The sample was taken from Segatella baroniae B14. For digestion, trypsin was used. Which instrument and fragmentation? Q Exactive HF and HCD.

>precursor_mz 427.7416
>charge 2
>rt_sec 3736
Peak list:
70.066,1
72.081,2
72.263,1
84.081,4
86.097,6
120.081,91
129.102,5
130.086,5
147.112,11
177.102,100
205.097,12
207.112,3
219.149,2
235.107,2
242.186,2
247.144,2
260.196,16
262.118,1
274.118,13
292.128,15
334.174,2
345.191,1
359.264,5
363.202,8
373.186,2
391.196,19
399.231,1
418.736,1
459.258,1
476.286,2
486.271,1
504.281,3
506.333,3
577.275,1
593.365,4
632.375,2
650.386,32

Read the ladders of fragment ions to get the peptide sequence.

The precursor m/z of 427.7416 at charge 2+ translates to a neutral mass of 853.469 Da.

The y series goes from the C-terminus, and its starting value is water plus a proton (19.018):
y1 147.112: +128.094 = K
y2 260.196: +113.084 = L/I
y3 359.264: +99.068 = V
y4 506.333: +147.069 = F
y5 593.365: +87.032 = S
y6 650.386: +57.021 = G
The last y ion falls 204.09 short of MH+, which corresponds to a gap that fits F + G (order open)

Stepping through the b ions from the N-terminus, beginning from a proton (1.007):
b2 205.097: +204.090 = a gap that fits F + G (order open)
b3 262.118: +57.021 = G

That gives [gap 204.090]GSFVLK; these steps do not settle the rest. L is written for L/I.

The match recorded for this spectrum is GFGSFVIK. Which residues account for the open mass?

GF accounts for the 204.090 gap (calc. 204.090).
The peptide's calculated mass is 853.470 Da.

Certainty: 0.99
Peak annotations:
- y1 +K, 147.112
- y2 +I, 260.196
- y3 +V, 359.264
- y4 +F, 506.333
- y5 +S, 593.365
- y6 +G, 650.386
- y7^2 +F, 399.231
- b2 +GF, 205.097
- b3 +G, 262.118
- y1-H2O, 129.102
- y1-NH3, 130.086
- y2-H2O, 242.186
- y6-H2O, 632.375
- b6-H2O, 577.275
- a2, 177.102
- prec-H2O^2, 418.736
- int. SF-CO, 207.112
- int. FV-CO, 219.149
- int. SF, 235.107
- int. FV, 247.144
- int. FGS-H2O, 274.118
- int. FGS, 292.128
- int. SFV, 334.174
- int. GSFV, 391.196
- imm. V, 72.081
- imm. K-NH3, 84.081
- imm. L/I, 86.097
- imm. F, 120.081